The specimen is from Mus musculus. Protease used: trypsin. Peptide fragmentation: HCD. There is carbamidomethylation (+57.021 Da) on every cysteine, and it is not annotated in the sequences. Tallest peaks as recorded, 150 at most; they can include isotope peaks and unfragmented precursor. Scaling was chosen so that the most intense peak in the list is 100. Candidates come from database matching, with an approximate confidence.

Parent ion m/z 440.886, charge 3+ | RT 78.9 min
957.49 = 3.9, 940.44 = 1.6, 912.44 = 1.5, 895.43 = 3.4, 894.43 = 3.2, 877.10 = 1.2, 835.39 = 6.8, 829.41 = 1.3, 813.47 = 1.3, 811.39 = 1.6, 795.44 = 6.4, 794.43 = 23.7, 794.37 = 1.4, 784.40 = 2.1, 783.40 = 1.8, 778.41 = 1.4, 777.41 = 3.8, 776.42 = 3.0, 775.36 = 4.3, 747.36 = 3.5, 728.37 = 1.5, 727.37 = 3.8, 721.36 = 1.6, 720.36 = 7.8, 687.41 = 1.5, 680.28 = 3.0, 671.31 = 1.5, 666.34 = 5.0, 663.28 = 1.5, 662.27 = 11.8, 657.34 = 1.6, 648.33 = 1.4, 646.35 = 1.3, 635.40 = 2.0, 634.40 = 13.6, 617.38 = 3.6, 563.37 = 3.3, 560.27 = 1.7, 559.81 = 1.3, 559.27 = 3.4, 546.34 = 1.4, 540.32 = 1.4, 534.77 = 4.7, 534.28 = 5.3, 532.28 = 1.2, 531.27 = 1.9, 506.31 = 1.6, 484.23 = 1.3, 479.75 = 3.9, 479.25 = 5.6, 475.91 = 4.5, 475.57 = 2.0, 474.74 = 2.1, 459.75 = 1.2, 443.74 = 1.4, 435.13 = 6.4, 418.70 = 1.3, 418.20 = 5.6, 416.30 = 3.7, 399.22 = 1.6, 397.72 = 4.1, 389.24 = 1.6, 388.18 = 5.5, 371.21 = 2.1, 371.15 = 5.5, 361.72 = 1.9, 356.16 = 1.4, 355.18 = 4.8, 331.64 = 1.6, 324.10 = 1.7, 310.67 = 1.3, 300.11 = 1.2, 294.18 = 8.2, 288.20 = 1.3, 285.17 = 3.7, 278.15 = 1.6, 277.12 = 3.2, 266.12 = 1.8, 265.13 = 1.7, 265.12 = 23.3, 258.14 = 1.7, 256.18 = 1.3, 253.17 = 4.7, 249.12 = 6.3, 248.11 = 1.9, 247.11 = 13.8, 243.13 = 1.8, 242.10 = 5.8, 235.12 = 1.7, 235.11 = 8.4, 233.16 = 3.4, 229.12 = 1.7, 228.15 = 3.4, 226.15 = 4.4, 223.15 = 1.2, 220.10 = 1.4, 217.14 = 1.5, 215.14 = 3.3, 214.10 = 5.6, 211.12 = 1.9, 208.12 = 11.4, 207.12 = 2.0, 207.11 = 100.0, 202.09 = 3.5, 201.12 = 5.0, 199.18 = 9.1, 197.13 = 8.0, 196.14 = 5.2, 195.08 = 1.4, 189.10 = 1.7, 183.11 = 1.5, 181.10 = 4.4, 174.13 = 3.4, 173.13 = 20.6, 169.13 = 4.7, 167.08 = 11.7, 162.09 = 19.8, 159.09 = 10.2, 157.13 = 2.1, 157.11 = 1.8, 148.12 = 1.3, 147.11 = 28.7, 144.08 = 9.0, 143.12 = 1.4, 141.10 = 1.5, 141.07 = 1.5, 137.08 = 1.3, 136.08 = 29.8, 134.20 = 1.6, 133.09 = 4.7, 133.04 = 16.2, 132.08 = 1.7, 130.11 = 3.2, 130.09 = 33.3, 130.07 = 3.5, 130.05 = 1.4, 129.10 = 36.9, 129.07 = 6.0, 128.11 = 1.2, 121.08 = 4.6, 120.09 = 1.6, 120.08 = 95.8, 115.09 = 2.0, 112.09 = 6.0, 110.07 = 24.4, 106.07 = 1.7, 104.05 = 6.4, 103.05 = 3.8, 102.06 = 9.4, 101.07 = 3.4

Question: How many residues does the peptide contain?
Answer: 10 residues in total.

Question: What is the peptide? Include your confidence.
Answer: SFEYCARIFK - 99%

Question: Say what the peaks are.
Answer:
m/z 102.06: Imm-E
m/z 112.09: Imm-R-NH3
m/z 120.08: Imm-F
m/z 121.08: Imm-F M+1
m/z 129.10: y(1)-H2O
m/z 130.09: y(1)-NH3
m/z 133.04: Imm-C(cam)
m/z 136.08: Imm-Y
m/z 137.08: Imm-Y M+1
m/z 147.11: y(1)
m/z 148.12: y(1) M+1
m/z 207.11: a(2)
m/z 208.12: a(2) M+1
m/z 228.15: int. AR
m/z 235.11: b(2)
m/z 249.12: int. FE-CO
m/z 277.12: int. FE
m/z 294.18: y(2)
m/z 324.10: int. YC
m/z 388.18: int. CAR
m/z 397.72: y(6)^2+
m/z 479.25: y(7)^2+
m/z 479.75: y(7)^2+ M+1
m/z 534.77: y(8)-H2O^2+
m/z 546.34: y(4)-NH3
m/z 563.37: y(4)
m/z 617.38: y(5)-NH3
m/z 634.40: y(5)
m/z 635.40: y(5) M+1
m/z 777.41: y(6)-NH3
m/z 778.41: y(6)-NH3 M+1
m/z 794.43: y(6)
m/z 795.44: y(6) M+1
m/z 957.49: y(7)

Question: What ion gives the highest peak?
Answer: m/z 207.11: a(2), the first 2 residues (SF), charge 1+, minus CO.

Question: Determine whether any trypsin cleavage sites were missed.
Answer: n = 1; after R7.

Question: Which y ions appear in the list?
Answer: y1, y2, y4, y5, y6 and y7.